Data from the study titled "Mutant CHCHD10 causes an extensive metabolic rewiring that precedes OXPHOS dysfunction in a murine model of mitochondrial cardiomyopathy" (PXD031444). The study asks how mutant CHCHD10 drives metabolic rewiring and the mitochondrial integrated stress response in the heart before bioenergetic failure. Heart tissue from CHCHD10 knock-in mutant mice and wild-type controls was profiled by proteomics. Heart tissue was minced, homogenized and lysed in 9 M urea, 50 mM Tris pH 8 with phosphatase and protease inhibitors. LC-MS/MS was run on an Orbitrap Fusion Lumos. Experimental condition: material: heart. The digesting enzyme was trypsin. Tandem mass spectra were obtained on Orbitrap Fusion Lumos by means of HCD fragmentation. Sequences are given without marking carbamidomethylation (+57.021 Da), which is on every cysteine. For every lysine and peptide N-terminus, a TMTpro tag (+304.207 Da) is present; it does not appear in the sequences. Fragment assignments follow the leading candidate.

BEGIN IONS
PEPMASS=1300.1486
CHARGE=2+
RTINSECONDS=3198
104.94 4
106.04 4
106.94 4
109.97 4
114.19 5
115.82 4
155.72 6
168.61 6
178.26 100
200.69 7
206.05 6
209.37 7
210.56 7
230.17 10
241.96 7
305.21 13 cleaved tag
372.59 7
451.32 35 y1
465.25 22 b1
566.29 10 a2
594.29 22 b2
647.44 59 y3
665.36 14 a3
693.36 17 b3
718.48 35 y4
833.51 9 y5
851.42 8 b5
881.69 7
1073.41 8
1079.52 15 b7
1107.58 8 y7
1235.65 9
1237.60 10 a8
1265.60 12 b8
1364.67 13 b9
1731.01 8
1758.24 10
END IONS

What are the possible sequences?
CEVGTNNWVQCNDAPVK
Chance of being right: 0.99

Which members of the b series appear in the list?
b1, b2, b3, b5, b7, b8 and b9.